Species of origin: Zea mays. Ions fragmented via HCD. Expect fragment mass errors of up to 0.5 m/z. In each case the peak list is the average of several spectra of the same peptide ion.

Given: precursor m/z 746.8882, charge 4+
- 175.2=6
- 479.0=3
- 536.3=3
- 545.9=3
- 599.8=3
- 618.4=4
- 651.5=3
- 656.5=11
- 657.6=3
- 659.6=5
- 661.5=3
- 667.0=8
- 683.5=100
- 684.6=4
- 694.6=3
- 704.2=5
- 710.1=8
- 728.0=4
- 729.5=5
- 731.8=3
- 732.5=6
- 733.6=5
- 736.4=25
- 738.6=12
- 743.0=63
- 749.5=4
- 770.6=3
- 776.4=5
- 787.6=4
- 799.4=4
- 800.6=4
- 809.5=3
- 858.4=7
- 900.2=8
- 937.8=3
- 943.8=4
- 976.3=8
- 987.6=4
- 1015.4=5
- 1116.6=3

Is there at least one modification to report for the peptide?
No modification to report.

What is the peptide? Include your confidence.
RQNHTYRPNRPLTPHEEAQSVGQLR (near certain, 99%)

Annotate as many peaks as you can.
y1: 175.2
y6: 659.6
y7: 787.6
y8: 858.4
y9: 987.6
y10: 1116.6
y18++: 1015.4
b4: 536.3
b6: 800.6
b16+++ or y12-H2O++: 667.0

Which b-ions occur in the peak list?
b4 and b6.